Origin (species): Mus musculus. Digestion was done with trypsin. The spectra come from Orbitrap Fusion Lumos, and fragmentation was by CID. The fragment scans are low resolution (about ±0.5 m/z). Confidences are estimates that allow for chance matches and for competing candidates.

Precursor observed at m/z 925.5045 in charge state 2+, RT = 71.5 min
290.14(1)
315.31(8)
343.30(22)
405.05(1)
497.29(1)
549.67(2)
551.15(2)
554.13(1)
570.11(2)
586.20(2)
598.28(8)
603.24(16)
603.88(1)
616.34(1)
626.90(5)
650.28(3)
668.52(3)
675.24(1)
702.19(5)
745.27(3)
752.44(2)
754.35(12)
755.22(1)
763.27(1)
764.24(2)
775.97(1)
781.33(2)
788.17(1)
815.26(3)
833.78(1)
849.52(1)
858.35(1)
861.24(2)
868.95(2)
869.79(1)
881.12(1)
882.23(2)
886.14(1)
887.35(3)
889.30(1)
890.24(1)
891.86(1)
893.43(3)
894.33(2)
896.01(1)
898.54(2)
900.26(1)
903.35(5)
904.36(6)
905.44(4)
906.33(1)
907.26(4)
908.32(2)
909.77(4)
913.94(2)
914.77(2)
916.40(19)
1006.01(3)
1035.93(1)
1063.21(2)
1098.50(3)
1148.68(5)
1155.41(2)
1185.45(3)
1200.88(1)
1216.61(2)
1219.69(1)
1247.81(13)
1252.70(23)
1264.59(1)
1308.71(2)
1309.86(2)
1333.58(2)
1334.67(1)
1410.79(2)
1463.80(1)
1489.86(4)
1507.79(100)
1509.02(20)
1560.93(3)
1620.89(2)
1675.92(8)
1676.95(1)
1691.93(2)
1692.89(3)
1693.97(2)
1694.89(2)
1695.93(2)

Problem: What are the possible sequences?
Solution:
1) [+229.1629]-IPGTPGPWLVPSEDR 99%

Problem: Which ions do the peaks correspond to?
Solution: 603.24: y5; 702.19: y6 +V; 815.26: y7 +L; 1098.50: y9 +PW; 1252.70: y11 +PG; 626.90: y11^2; 1410.79: y13 +GT; 1507.79: y14 +P; 754.35: y14^2; 343.30: b1 +[+229.1629]-I; 598.28: b4 +PGT; 1148.68: b9; 1247.81: b10 +V; 1560.93: b13 +PSE; 1675.92: b14 +D; 586.20: y5-NH3; 668.52: y12-H2O^2; 1489.86: y14-H2O; 315.31: a1; 916.40: prec-H2O^2; 1676.95: b14 iso1

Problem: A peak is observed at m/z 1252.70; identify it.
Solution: The ion y11 gives the peak at m/z 1252.70; it corresponds to the last 11 residues (PGPWLVPSEDR), charge 1+.

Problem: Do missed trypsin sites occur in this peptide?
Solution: No, none.

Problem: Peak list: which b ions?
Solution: b1, b4, b9, b10, b13 and b14.